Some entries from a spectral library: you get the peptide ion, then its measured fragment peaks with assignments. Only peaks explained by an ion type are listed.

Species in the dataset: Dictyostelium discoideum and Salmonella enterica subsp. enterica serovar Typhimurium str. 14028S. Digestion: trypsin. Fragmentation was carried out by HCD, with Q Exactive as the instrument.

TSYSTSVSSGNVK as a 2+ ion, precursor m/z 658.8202
129.102 | 15 = y1-H2O
130.086 | 3 = y1-NH3
136.075 | 100 = immonium Y
147.112 | 13 = y1
161.091 | 18 = a2
171.076 | 8 = b2-H2O
175.073 | 2 = int(SS)
189.086 | 26 = b2
223.107 | 15 = int(SY-CO)
246.180 | 3 = y2
251.102 | 13 = int(SY)
334.139 | 21 = b3-H2O
417.244 | 3 = y4
421.171 | 8 = b4-H2O
430.724 | 7 = y9-H2O^2
439.179 | 3 = b4
504.277 | 12 = y5
574.278 | 3 = y6-NH3
591.309 | 46 = y6
690.382 | 16 = y7
777.410 | 32 = y8
860.446 | 3 = y9-H2O
878.455 | 29 = y9
948.469 | 2 = y10-NH3
965.488 | 44 = y10
1128.549 | 16 = y11
ID confidence: secure

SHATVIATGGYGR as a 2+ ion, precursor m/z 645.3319
110.071 | 6 = immonium H
136.075 | 5 = immonium Y
173.128 | 3 = int(TV-CO)
175.118 | 8 = y1
197.102 | 13 = a2
201.123 | 2 = int(TV)
207.088 | 4 = b2-H2O
209.102 | 6 = int(HA)
225.097 | 100 = b2
278.124 | 9 = b3-H2O
296.134 | 38 = b3
379.171 | 15 = b4-H2O
397.181 | 17 = b4
452.223 | 3 = y4
468.252 | 3 = a5
478.239 | 19 = b5-H2O
496.253 | 8 = b5
509.245 | 7 = y5
591.317 | 2 = b6-H2O
601.814 | 4 = y12^2
609.332 | 4 = b6
610.291 | 12 = y6
636.326 | 9 = prec-H2O^2
681.327 | 30 = y7
794.411 | 48 = y8
893.479 | 24 = y9
976.510 | 2 = y10-H2O
994.527 | 45 = y10
1047.558 | 6 = y11-H2O
1065.563 | 62 = y11
ID confidence: secure

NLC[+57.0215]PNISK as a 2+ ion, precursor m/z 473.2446
129.102 | 48 = y1-H2O
130.086 | 20 = y1-NH3
133.043 | 27 = immonium C(cam)
147.112 | 33 = y1
200.139 | 100 = a2
211.107 | 7 = b2-NH3
216.134 | 6 = y2-H2O
228.133 | 25 = b2
234.144 | 16 = y2
325.185 | 13 = int(PNI)
347.227 | 8 = y3
372.133 | 12 = int(C[+57.0215]PN)
388.165 | 11 = b3
412.218 | 5 = int(PNIS)
457.220 | 11 = a4
461.271 | 8 = y4
485.211 | 9 = b4
558.323 | 58 = y5
700.342 | 8 = y6-H2O
701.327 | 12 = y6-NH3
718.352 | 48 = y6
ID confidence: secure

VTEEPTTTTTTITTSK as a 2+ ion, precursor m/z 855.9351
102.055 | 7 = immonium E
129.102 | 3 = y1-H2O
147.112 | 3 = y1
171.112 | 7 = int(PT-CO)
173.128 | 19 = a2
181.097 | 3 = int(PT-H2O)
183.112 | 32 = b2-H2O
185.091 | 3 = int(TT-H2O)
199.107 | 10 = int(PT)
201.123 | 32 = b2
203.101 | 5 = int(TT)
213.086 | 8 = int(TE-H2O)
231.096 | 21 = int(TE)
234.144 | 7 = y2
241.081 | 11 = int(EE-H2O)
259.091 | 24 = int(EE)
312.154 | 52 = b3-H2O
330.164 | 16 = b3
335.190 | 9 = y3
342.129 | 4 = int(TEE-H2O)
360.138 | 26 = int(TEE)
431.211 | 9 = a4
436.238 | 20 = y4
441.199 | 8 = b4-H2O
459.206 | 19 = b4
549.325 | 7 = y5
617.826 | 6 = y12-H2O^2
626.833 | 42 = y12^2
650.374 | 10 = y6
751.417 | 12 = y7
852.465 | 18 = y8
953.510 | 23 = y9
1054.558 | 20 = y10
1155.608 | 13 = y11
1234.647 | 9 = y12-H2O
1235.633 | 3 = y12-NH3
1252.657 | 100 = y12
1381.695 | 9 = y13
ID confidence: secure